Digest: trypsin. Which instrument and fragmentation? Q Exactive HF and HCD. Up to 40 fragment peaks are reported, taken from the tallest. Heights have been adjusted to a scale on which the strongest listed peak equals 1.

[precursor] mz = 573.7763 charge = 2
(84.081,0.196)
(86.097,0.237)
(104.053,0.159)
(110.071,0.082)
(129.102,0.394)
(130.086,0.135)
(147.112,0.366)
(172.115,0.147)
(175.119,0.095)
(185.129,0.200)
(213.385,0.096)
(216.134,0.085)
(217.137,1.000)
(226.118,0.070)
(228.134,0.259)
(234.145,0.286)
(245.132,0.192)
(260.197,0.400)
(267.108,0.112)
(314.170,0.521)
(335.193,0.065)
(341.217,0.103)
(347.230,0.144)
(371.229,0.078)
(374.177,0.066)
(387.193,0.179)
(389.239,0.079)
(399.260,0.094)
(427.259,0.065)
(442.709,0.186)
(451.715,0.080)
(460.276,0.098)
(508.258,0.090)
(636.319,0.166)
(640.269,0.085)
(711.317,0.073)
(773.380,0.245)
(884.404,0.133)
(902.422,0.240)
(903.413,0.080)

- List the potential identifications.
  - MIEHEATTSK (0.99)

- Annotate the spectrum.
  - Imm-K-NH3, 84.081
- Imm-L/I, 86.097
- Imm-M, 104.053
- Imm-H, 110.071
- y1-H2O, 129.102
- y1-NH3, 130.086
- y1, 147.112
- y2-H2O, 216.134
- a2, 217.137
- y2, 234.145
- b2, 245.132
- internal-EH, 267.108
- y3, 335.193
- b3, 374.177
- y7(2+), 387.193
- y8-H2O(2+), 442.709
- y8(2+), 451.715
- y9(2+), 508.258
- y6, 636.319
- b6, 711.317
- y7, 773.380
- y8-H2O, 884.404
- y8, 902.422